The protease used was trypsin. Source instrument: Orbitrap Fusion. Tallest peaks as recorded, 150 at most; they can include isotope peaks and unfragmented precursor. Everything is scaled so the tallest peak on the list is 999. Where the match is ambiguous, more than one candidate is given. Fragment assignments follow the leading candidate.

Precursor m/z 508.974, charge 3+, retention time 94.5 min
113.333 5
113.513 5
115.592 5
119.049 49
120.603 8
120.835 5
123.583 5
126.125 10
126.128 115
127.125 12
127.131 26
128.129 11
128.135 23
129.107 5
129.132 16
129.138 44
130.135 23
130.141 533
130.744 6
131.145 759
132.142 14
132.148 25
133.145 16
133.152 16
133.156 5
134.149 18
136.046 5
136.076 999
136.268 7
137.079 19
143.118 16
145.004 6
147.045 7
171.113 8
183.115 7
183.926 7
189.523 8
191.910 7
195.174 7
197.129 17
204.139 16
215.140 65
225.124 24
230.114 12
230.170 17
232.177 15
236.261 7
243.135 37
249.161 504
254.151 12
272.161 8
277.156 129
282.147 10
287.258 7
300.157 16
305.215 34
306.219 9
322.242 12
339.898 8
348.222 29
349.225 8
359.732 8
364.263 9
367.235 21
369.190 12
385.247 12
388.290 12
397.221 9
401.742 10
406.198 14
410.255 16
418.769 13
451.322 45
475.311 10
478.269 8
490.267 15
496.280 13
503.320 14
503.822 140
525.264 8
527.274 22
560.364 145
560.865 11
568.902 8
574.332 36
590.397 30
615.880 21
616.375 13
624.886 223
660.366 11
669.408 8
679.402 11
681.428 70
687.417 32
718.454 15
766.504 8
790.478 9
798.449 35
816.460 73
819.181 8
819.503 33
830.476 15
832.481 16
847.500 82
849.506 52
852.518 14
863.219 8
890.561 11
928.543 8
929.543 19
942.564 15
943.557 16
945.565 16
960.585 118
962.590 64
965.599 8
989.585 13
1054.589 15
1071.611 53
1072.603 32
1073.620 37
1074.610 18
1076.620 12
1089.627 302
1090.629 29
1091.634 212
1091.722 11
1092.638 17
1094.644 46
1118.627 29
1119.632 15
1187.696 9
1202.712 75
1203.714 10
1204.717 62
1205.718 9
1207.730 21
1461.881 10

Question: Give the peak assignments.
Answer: 451.322 y1; 418.769 y4(2+); 475.311 y5(2+); 503.822 y6(2+); 560.364 y7(2+); 624.886 y8(2+); 681.428 y9(2+); 277.156 b2; 406.198 b3; 590.397 y2-NH3; 718.454 y3-NH3; 359.732 y3-NH3(2+); 819.503 y4-NH3; 410.255 y4-NH3(2+); 615.880 y8-H2O(2+); 249.161 a2; 143.118 int. LG-CO; 171.113 int. LG; 197.129 int. IT-H2O; 215.140 int. IT; 225.124 int. LE-H2O; 230.114 int. TQ; 243.135 int. LE; 254.151 int. GIT-H2O; 272.161 int. GIT; 282.147 int. ELG-H2O; 300.157 int. ELG; 385.247 int. LGIT; 136.076 Y immonium; 305.215 whole tag; 126.125 reporter; 126.128 reporter; 127.125 reporter; 127.131 reporter; 128.129 reporter; 128.135 reporter; 129.132 reporter; 129.138 reporter; 130.135 reporter; 130.141 reporter; 131.145 reporter; 132.142 reporter; 132.148 reporter; 133.145 reporter; 133.152 reporter; 133.156 reporter; 134.149 reporter; 137.079 Y immonium 13C; 306.219 whole tag 13C; 560.865 y7(2+) 13C

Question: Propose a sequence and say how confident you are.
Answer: YLELGITQRK(tmtpro) 0.99

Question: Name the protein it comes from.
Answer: Protein bassoon (Bsn, O88737), residues 2987 to 2996.

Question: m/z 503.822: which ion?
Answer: Ion y6(2+) is the peak at m/z 503.822: the last 6 residues (GITQRK), charge 2+.

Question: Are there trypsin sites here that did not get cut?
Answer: After R9; 1 in total.

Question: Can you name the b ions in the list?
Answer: b2 and b3.